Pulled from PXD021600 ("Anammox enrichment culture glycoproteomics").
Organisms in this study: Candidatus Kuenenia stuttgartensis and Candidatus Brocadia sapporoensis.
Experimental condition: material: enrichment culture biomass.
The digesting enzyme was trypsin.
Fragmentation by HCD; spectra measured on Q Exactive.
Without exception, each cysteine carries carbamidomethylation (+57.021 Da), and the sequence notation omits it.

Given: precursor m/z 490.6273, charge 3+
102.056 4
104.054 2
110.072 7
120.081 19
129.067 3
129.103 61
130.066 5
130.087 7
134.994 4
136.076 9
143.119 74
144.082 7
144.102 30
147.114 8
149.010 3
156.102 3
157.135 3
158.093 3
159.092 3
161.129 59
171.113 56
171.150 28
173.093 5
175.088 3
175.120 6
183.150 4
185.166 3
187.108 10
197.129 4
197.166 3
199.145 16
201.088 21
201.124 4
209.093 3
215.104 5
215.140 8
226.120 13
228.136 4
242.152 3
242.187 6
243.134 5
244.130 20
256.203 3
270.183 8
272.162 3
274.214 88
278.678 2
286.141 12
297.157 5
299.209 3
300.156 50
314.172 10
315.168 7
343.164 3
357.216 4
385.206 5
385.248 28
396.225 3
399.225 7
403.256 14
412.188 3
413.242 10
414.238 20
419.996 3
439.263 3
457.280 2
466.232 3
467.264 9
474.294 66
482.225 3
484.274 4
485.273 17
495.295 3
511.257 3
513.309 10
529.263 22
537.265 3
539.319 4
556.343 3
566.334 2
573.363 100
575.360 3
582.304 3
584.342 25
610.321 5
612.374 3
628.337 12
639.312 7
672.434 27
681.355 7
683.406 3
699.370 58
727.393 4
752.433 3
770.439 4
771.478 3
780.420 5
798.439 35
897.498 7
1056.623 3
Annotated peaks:
m/z 573.363: y5
m/z 274.214: y2
m/z 143.119: a2
m/z 474.294: y4
m/z 161.129: y1
m/z 699.370: b7
m/z 171.113: b2
m/z 300.156: int VAE
m/z 798.439: b8
m/z 144.102: y1-NH3
m/z 171.150: int VV-CO
m/z 385.248: y3-H2O
m/z 672.434: y6
m/z 584.342: b6
m/z 201.088: int AE
m/z 414.238: b4
m/z 244.130: int DK
m/z 485.273: b5
m/z 199.145: int VV
m/z 403.256: y3
m/z 286.141: b3
m/z 187.108: int VD-CO
m/z 314.172: int VDV
m/z 413.242: int VDVV
m/z 467.264: b5-H2O
m/z 270.183: int VVA
m/z 215.140: int EL-CO
m/z 315.168: int DKA
m/z 681.355: b7-H2O
m/z 399.225: int VVAE
m/z 173.093: int AE-CO
m/z 215.104: int VD
m/z 243.134: int EL
m/z 102.056: immonium E
m/z 770.439: a8
m/z 357.216: int IDK
m/z 396.225: b4-H2O
m/z 556.343: a6
m/z 256.203: y2-H2O
m/z 299.209: int KAV
m/z 457.280: a5
m/z 566.334: b6-H2O
Peptide: GIDKAVDVVVAELK(me)
Est. probability: 80%
Runners-up: anything else, 20%
Precursor neutral mass: 1468.860 Da